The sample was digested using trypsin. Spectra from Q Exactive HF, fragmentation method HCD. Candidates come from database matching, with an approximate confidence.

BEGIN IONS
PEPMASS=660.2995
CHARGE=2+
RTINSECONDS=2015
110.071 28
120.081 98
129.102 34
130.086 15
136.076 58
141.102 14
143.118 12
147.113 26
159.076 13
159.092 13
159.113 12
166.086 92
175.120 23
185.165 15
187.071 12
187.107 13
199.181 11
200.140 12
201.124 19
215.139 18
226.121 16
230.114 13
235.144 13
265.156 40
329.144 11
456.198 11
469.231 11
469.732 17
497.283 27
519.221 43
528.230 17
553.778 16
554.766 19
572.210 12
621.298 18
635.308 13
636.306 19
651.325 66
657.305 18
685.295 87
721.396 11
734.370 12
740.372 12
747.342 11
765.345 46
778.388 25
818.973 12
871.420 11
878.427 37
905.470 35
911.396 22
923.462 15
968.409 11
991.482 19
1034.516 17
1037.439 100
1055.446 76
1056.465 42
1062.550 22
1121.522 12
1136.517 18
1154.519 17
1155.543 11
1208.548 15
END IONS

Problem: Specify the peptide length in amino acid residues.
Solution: The peptide has 12 residues.

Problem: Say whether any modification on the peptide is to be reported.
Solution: Yes, it has oxidation on M3.

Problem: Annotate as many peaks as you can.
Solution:
ion	m/z
y1+	166.086
y2+	265.156
y6+	635.308
b2+	187.071
b5+	572.210
b6+	685.295
b8+	911.396
b8++	456.198
b9+	968.409
b10+	1055.446
b10++	528.230
b11+	1154.519
b6-CH4SO+	621.298
b10-H2O+	1037.439
b10-H2O++	519.221
b11-H2O+	1136.517
a2+	159.076
a6+	657.305
int. SV-CO	159.113
int. SV	187.107
imm(H)	110.071
imm(F)	120.081

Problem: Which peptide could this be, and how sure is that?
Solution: GEM(ox)THLPEGSVF
Estimated probability: 98%

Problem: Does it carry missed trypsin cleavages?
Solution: The peptide contains none.